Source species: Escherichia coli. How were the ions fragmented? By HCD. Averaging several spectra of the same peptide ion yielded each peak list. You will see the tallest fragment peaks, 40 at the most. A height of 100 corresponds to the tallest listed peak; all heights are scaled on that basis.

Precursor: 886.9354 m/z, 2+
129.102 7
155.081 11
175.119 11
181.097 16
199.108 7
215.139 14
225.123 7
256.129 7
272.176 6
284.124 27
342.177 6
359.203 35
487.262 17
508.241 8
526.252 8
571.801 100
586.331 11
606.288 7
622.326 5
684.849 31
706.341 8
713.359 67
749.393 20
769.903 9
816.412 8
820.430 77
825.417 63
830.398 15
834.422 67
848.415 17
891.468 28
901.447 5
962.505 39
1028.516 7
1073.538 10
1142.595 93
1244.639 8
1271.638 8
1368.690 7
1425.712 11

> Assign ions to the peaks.
175.119 y1
359.203 y3
487.262 y4
586.331 y5
749.393 y6
820.430 y7
891.468 y8
962.505 y9
526.252 b5
342.177 y3-NH3
225.123 b2-H2O
508.241 b5-H2O
215.139 a2
284.124 GPE internal

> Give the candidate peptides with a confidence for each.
{"ELGPEPM(cam)AAAYVQPSR": "98%"}

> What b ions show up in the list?
b5.

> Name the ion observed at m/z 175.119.
The ion at m/z 175.119 is y1, corresponding to the last residue (R), charge 1+.